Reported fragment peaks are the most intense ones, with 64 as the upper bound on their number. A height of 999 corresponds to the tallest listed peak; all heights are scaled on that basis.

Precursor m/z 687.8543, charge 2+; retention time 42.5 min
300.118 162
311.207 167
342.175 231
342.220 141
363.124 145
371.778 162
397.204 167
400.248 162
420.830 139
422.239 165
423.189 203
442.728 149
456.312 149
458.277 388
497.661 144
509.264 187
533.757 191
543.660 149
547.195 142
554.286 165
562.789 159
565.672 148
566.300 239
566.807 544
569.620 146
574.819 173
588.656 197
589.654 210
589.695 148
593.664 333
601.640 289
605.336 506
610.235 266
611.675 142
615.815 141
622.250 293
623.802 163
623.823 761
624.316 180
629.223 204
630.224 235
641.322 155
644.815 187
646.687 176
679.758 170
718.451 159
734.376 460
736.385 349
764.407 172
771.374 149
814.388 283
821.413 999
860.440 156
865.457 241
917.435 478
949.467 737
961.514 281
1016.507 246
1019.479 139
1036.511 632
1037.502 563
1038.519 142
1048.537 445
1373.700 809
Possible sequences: {"AGPISQSEFVPSR": "almost certain, 99%"}
Mass error: +0.1 ppm | Share of listed intensity explained: 36% | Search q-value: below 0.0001 | Species: Bos taurus | Measured neutral mass: 1373.694 Da | Order not shown by the fragments: A1-G2, P3-I4, P11-R13
Ions assigned:
y3-NH3: 342.175
y4: 458.277
b6: 554.286
y10-H2O 2+: 566.300
y5: 605.336
y11 2+: 623.823
b7: 641.322
y6: 734.376
y7: 821.413
b9: 917.435
y8: 949.467
b10: 1016.507
y9-NH3: 1019.479
y9: 1036.511

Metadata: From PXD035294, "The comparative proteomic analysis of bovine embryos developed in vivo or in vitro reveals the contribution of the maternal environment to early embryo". The analysed material came from Bos taurus. Digestion protease: trypsin. Analysis was carried out on timsTOF.